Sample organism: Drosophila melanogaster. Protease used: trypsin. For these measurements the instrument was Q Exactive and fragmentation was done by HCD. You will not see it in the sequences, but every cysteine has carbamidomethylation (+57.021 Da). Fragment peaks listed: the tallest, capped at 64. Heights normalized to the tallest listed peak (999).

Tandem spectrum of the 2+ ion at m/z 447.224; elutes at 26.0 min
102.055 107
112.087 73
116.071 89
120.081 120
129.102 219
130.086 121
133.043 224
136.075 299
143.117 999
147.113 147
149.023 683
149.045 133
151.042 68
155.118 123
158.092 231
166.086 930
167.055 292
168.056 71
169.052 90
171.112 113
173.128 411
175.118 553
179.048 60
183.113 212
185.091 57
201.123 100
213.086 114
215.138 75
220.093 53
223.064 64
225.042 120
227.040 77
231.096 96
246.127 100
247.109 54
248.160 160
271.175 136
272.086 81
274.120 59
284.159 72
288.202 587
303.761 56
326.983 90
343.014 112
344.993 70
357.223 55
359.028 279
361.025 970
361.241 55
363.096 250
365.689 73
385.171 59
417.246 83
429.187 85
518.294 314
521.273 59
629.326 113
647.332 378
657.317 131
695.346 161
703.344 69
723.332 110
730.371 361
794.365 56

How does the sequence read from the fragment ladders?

From precursor m/z 447.224 and charge 2+, the neutral mass comes to 892.433 Da.

y ions, from the C-terminus, starting at water plus a proton (19.018):
y1 175.118: +156.100 = R
y2 288.202: +113.084 = L/I
y3 417.246: +129.044 = E
y4 518.294: +101.048 = T
y5 647.332: +129.038 = E
y6 794.365: +147.033 = M(+15.99)
What is left from the last y ion to MH+: 99.08 = V

It matches VM[+15.9949]ETEIR, which is 892.432 Da by calculation. The steps do not tell L from I, so the letters chosen there are not shown by the ladders.

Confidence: 99%
Annotated peaks:
102.055  Imm-E
112.087  Imm-R-NH3
158.092  y1-NH3
175.118  y1
183.113  b2-CH4SO
247.109  b2
271.175  y2-NH3
288.202  y2
417.246  y3
518.294  y4
629.326  y5-H2O
647.332  y5
730.371  y6-CH4SO
794.365  y6